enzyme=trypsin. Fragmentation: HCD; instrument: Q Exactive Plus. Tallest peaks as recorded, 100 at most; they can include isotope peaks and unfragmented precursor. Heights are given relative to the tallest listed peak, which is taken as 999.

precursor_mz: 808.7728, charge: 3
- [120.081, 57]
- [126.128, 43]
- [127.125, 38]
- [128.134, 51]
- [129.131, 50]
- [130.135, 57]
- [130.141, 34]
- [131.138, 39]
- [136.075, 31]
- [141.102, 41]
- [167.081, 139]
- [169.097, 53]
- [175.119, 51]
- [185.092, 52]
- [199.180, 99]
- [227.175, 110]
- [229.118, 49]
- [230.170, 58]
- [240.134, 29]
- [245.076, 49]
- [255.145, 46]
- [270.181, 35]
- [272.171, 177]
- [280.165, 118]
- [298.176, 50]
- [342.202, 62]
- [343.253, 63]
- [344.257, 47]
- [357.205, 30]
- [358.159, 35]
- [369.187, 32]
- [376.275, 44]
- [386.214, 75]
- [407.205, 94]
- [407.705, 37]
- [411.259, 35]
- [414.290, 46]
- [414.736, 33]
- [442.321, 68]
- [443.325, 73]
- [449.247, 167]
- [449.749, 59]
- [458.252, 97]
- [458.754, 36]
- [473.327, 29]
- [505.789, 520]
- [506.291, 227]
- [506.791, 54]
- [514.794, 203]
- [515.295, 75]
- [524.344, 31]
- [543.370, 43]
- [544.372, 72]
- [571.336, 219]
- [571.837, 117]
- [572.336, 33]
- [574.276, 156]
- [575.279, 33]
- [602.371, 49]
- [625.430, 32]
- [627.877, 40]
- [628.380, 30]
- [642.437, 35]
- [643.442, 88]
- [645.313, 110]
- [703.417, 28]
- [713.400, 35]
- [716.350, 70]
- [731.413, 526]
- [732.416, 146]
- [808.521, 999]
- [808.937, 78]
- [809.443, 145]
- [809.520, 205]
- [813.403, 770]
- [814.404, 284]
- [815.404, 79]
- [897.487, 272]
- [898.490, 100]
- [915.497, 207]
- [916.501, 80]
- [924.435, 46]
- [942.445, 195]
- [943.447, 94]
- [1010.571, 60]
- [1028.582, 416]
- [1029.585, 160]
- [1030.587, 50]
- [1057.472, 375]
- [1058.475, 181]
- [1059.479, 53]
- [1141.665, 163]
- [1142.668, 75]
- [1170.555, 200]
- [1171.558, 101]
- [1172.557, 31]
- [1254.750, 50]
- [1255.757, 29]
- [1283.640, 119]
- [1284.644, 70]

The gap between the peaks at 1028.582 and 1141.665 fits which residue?
Observed 113.083, residue mass 113.084, matched to leucine or isoleucine (L/I).

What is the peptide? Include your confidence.
(+229.16)-ALSTEPSLILLDEPAAGMNPR
Match probability: 0.99

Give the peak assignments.
  126.128 reporter
  127.125 reporter
  128.134 reporter
  129.131 reporter
  130.135 reporter
  130.141 reporter
  131.138 reporter
  141.102 internal PA-CO
  167.081 internal PS-H2O
  169.097 internal PA
  175.119 y1
  185.092 internal PS
  199.180 internal LI-CO
  227.175 internal LI
  229.118 internal LD
  230.170 intact tag
  240.134 internal PAA
  245.076 internal DE
  255.145 y2-NH3
  272.171 y2
  280.165 internal PSL-H2O
  298.176 internal PSL
  342.202 internal LLD
  358.159 internal LDE
  369.187 y3-NH3
  386.214 y3
  407.205 y8²⁺
  407.705 y8²⁺ M+1
  411.259 internal PSLI
  414.290 b2
  473.327 a3
  524.344 internal PSLIL
  574.276 y5
  575.279 y5 M+1
  602.371 b4
  645.313 y6
  703.417 a5
  713.400 b5-H2O
  716.350 y7
  731.413 b5
  732.416 b5 M+1
  813.403 y8
  814.404 y8 M+1
  815.404 y8 M+2
  897.487 b7-H2O
  898.490 b7-H2O M+1
  915.497 b7
  916.501 b7 M+1
  924.435 y9-H2O
  942.445 y9
  943.447 y9 M+1
  1010.571 b8-H2O
  1028.582 b8
  1029.585 b8 M+1
  1030.587 b8 M+2
  1057.472 y10
  1058.475 y10 M+1
  1059.479 y10 M+2
  1141.665 b9
  1142.668 b9 M+1
  1170.555 y11
  1171.558 y11 M+1
  1172.557 y11 M+2
  1254.750 b10
  1255.757 b10 M+1
  1283.640 y12
  1284.644 y12 M+1

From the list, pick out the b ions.
b2, b4, b5, b7, b8, b9 and b10.